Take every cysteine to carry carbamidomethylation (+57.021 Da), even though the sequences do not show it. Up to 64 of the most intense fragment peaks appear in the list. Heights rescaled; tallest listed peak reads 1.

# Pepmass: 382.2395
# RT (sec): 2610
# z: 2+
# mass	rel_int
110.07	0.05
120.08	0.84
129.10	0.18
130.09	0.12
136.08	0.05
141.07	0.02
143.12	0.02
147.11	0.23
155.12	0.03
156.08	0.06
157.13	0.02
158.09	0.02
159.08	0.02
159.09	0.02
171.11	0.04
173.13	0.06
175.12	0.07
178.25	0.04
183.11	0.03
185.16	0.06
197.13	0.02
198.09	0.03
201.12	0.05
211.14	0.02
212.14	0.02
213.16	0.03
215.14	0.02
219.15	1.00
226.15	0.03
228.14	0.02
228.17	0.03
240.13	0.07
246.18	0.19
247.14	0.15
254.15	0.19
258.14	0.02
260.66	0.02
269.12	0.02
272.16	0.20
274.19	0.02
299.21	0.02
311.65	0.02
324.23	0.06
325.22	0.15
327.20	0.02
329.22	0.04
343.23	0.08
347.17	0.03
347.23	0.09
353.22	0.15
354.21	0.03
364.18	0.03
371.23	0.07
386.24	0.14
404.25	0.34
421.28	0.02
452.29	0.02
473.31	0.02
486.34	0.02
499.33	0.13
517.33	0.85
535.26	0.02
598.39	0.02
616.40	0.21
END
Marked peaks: 120.08: imm(F); 129.10: y1-H2O; 130.09: y1-NH3; 141.07: internal GT-H2O; 143.12: internal IG-CO; 147.11: y1; 159.08: internal GT; 171.11: internal IG; 173.13: internal TV-CO; 183.11: internal TV-H2O; 185.16: internal VI-CO; 201.12: internal TV; 213.16: internal VI; 219.15: a2; 228.17: y2-H2O; 240.13: internal GTV-H2O; 246.18: y2; 247.14: b2; 254.15: internal IGT-H2O; 258.14: internal GTV; 272.16: internal IGT; 329.22: y3-H2O; 347.23: y3; 371.23: internal VIGT; 386.24: y4-H2O; 404.25: y4; 499.33: y5-H2O; 517.33: y5; 598.39: y6-H2O; 616.40: y6
Likeliest peptide: FVIGTVK (0.99)
Formula: C37H62N8O9 | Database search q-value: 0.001 | Termini: one end was not made by the enzyme | Residues whose order the peaks leave open: none

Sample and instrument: The biological material was derived from Moorella thermoacetica ATCC 39073. The sample: strain: ATCC 39073. The digesting enzyme was trypsin. Fragment spectra were generated by HCD and measured on Orbitrap Fusion Lumos.